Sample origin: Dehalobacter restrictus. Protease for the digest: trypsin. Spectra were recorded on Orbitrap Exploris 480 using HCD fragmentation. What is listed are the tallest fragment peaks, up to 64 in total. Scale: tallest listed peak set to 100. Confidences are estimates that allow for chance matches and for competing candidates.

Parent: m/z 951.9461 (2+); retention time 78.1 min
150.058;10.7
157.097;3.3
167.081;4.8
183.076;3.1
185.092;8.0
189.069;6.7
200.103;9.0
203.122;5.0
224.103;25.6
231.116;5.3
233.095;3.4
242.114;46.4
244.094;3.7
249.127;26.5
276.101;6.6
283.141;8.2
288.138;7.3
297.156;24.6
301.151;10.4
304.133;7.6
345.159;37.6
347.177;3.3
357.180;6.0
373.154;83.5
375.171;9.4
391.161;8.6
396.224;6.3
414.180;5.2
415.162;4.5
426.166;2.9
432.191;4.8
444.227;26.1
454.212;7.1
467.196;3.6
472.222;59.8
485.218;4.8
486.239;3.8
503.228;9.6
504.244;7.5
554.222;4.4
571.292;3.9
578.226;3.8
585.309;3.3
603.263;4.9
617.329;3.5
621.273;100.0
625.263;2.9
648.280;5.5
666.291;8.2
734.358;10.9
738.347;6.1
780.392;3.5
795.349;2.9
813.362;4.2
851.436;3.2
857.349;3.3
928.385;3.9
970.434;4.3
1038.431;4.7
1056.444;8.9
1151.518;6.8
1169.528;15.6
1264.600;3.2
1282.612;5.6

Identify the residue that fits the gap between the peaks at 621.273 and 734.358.
The two peaks differ by 113.085; this matches leucine or isoleucine (L/I), residue mass 113.084.

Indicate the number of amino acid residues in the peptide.
17 residues in total.

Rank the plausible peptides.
{"AQTMAYFDQLIPSGMVM": "very high, 99%"}

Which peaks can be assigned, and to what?
y1 150.058; y2 249.127; y6 621.273; y7 734.358; b2 200.103; b3 301.151; b4 432.191; b5 503.228; b6 666.291; b7 813.362; b8 928.385; b9 1056.444; b10 1169.528; b11 1282.612; y2-H2O 231.116; y6-H2O 603.263; b2-NH3 183.076; b3-H2O 283.141; b4-H2O 414.180; b4-NH3 415.162; b5-H2O 485.218; b6-H2O 648.280; b7-H2O 795.349; b9-H2O 1038.431; b10-H2O 1151.518; b11-H2O 1264.600; int PSG-H2O 224.103; int PSG 242.114; int SGM 276.101; int GMV 288.138; int TMA 304.133; int DQL 357.180; int PSGM 373.154; int SGMV 375.171; int FDQ 391.161; int YFD 426.166; int TMAY 467.196; int PSGMV 472.222; int FDQL 504.244; int YFDQ 554.222

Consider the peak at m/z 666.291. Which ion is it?
That peak, m/z 666.291, is b6: the first 6 residues (AQTMAY), charge 1+.

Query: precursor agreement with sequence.
Compared with the calculated m/z (951.9436), the error amounts to +2.7 ppm.

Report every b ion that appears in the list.
b2, b3, b4, b5, b6, b7, b8, b9, b10 and b11.